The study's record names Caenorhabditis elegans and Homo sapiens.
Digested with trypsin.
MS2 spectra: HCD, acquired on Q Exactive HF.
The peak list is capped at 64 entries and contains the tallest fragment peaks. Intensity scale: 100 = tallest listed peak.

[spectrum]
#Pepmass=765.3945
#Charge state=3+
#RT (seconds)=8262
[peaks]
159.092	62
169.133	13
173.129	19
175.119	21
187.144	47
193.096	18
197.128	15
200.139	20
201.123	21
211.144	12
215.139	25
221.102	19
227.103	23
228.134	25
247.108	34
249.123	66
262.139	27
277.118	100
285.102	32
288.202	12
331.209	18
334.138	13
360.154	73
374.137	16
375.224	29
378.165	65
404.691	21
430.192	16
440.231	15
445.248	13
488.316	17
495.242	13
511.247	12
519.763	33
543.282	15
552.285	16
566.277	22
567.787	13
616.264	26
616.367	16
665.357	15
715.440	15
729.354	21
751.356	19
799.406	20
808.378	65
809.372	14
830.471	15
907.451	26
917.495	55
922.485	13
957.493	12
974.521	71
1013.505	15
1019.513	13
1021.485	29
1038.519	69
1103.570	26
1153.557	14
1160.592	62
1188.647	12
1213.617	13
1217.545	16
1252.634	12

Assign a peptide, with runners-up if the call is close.
M(ox)HPLAGQGVNLGWSDVQILDK (confidence 99%)

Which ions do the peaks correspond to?
  159.092 immonium W
  221.102 b_2-CH4SO
  262.139 y_2
  285.102 b_2
  375.224 y_3
  404.691 b_8++
  430.192 internal SDVQ
  488.316 y_4
  495.242 b_4
  511.247 b_10++
  543.282 y_9-H2O++
  552.285 y_9++
  566.277 b_5
  567.787 b_11++
  616.367 y_5
  715.440 y_6
  751.356 b_7
  808.378 b_8
  830.471 y_7
  907.451 b_9
  917.495 y_8
  957.493 b_10-CH4SO
  1021.485 b_10
  1103.570 y_9
  1160.592 y_10

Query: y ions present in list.
y2, y3, y4, y5, y6, y7, y8, y9 and y10.

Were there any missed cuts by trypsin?
The peptide contains none.

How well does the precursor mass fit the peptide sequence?
Theoretical m/z 765.3914; mass error +4.0 ppm.